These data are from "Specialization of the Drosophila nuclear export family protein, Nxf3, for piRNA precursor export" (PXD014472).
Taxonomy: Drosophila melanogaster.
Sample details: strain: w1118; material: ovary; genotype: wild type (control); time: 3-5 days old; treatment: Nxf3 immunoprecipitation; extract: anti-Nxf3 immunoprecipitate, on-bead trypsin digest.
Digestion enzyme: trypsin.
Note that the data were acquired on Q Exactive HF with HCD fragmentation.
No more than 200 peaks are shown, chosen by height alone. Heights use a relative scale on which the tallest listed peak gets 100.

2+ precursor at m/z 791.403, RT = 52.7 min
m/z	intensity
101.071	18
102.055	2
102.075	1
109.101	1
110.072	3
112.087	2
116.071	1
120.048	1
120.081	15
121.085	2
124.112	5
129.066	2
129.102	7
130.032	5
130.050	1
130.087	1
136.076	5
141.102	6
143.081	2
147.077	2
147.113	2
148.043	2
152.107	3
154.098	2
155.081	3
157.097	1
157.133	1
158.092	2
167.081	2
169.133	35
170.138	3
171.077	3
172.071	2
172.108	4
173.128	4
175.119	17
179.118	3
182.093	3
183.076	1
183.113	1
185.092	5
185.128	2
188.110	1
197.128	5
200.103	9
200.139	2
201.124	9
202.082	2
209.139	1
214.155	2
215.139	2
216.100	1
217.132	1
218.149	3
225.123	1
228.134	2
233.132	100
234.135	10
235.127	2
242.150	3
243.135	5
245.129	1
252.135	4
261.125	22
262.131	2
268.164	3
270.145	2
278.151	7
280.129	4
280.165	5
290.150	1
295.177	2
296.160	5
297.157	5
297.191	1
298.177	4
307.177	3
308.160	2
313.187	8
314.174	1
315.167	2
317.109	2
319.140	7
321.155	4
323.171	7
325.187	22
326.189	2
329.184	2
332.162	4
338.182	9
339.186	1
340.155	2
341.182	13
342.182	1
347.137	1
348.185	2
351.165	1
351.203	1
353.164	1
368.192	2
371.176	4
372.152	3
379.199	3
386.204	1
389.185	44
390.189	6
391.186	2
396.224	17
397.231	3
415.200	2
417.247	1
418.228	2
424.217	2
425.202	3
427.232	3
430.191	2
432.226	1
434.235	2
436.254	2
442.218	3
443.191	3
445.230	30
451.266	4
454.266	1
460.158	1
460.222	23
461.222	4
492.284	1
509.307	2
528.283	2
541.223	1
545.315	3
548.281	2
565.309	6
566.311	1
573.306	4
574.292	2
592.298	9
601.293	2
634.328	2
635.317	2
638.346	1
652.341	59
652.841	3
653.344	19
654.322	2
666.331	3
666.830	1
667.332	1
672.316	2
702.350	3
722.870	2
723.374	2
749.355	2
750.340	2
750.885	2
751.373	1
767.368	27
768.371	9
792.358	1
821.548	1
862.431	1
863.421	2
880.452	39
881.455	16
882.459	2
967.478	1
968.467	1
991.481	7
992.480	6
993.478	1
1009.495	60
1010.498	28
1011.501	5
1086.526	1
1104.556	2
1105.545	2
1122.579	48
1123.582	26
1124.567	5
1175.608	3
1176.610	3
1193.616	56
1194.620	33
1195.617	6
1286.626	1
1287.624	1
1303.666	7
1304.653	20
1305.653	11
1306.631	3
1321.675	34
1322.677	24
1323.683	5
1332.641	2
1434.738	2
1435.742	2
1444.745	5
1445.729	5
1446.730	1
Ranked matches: {"M(+15.99)IQALELDSNLYR": "99%"}
Chemical formula: C68H112N18O23S
Bonds covered: 11 of 12
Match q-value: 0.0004
Assignments: Q immonium 101.071; E immonium 102.055; Q immonium M+1 102.075; R-NH3 immonium 112.087; a(1) 120.048; Y immonium 136.076; internal-AL-CO 157.133; y(1)-NH3 158.092; internal-QA-CO 172.108; y(1) 175.119; internal-AL 185.128; b(2)-CH4SO 197.128; internal-QA 200.103; internal-NL-CO 200.139; internal-SN 202.082; internal-IQ-CO 214.155; internal-LE-CO 215.139; internal-LE-H2O 225.123; internal-NL 228.134; a(2) 233.132; a(2) M+1 234.135; internal-IQ 242.150; internal-LE 243.135; b(2) 261.125; internal-ALE-H2O 296.160; internal-SNL-H2O 297.157; internal-IQA 313.187; internal-ALE 314.174; internal-SNL 315.167; internal-DSN 317.109; y(2)-NH3 321.155; b(3)-CH4SO 325.187; b(3)-CH4SO M+1 326.189; y(2) 338.182; y(2) M+1 339.186; b(3)-H2O 371.176; b(3) 389.185; b(3) M+1 390.189; b(4)-CH4SO 396.224; b(4)-CH4SO M+1 397.231; internal-LDSN 430.191; a(4) 432.226; y(3)-NH3 434.235; b(4)-NH3 443.191; y(3) 451.266; b(4) 460.222; b(4) M+1 461.222; b(5)-CH4SO 509.307; a(5) 545.315; y(4)-NH3 548.281; y(4) 565.309; y(4) M+1 566.311; b(5) 573.306; y(5)-H2O 634.328; y(5)-NH3 635.317; b(6)-CH4SO 638.346; y(5) 652.341; y(5) M+1 653.344; b(6) 702.350; y(6)-H2O 749.355; y(6)-NH3 750.340; y(6) 767.368; y(6) M+1 768.371; y(7)-NH3 863.421; y(7) 880.452; y(7) M+1 881.455; y(7) M+2 882.459; y(8)-H2O 991.481; y(8)-H2O M+1 992.480; y(8)-H2O M+2 993.478; y(8) 1009.495; y(8) M+1 1010.498; y(8) M+2 1011.501; y(9)-NH3 1105.545; y(9) 1122.579; y(9) M+1 1123.582; y(10)-H2O 1175.608; y(10)-H2O M+1 1176.610; y(10) 1193.616; y(10) M+1 1194.620; y(10) M+2 1195.617; y(11)-H2O 1303.666; y(11)-NH3 1304.653; y(11)-NH3 M+1 1305.653; y(11) 1321.675; y(11) M+1 1322.677; y(11) M+2 1323.683